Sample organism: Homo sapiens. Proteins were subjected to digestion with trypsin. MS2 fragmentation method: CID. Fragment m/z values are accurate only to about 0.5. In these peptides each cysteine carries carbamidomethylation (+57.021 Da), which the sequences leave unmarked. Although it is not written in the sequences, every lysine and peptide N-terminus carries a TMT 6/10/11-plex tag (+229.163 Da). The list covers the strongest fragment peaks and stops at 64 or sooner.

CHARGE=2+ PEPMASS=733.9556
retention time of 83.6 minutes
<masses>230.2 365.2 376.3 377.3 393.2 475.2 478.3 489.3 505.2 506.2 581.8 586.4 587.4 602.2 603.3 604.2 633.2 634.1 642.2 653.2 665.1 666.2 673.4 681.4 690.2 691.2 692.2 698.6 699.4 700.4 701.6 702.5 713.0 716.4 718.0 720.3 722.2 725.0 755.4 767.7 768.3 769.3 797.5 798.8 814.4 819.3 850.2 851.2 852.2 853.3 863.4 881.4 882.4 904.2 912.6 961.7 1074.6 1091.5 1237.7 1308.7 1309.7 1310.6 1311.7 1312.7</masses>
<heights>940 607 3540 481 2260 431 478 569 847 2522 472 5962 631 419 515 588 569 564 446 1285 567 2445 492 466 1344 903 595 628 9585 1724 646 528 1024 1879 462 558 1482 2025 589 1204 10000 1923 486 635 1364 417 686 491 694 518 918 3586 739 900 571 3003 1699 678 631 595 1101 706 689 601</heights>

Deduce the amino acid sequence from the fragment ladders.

At charge 2+, a precursor m/z of 733.9556 gives a neutral mass of 1465.897 Da.

Series: y; read from: C-terminus; start: water plus a proton (19.018):
y1 376.3: +357.3 = K(+229.16)
y2 489.3: +113.0 = L/I
y3 586.4: +97.1 = P
y4 699.4: +113.0 = L/I
y5 814.4: +115.0 = D
y6 961.7: +147.3 = F
y7 1074.6: +112.9 = L/I
Last y -> MH+ (whole peptide): 392.3 = Y with the terminal +229.16

b-ion ladder, read starting at the N-terminus, from a single proton (1.007):
b1 393.2: +392.2 = Y with the terminal +229.16
b2 506.2: +113.0 = L/I
b3 653.2: +147.0 = F
b4 768.3: +115.1 = D
b5 881.4: +113.1 = L/I
b7 1091.5: +210.1 = a gap that may be L/I + P (this step gives no order)
MH+ - H2O - last b ion: 357.4 = K(+229.16)

The peptide that matches is YLFDLPLK, with a calculated mass of 1465.895 Da. Telling L from I takes more than these masses.

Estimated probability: 99%
Explained peaks: 365.2 -> a_1 | 376.3 -> y_1 | 377.3 -> y_1 M+1 | 393.2 -> b_1 | 478.3 -> a_2 | 489.3 -> y_2 | 506.2 -> b_2 | 586.4 -> y_3 | 587.4 -> y_3 M+1 | 653.2 -> b_3 | 681.4 -> y_4-H2O | 699.4 -> y_4 | 700.4 -> y_4 M+1 | 725.0 -> p-H2O 2+ | 768.3 -> b_4 | 769.3 -> b_4 M+1 | 797.5 -> y_5-NH3 | 814.4 -> y_5 | 863.4 -> b_5-H2O | 881.4 -> b_5 | 882.4 -> b_5 M+1 | 961.7 -> y_6 | 1074.6 -> y_7 | 1091.5 -> b_7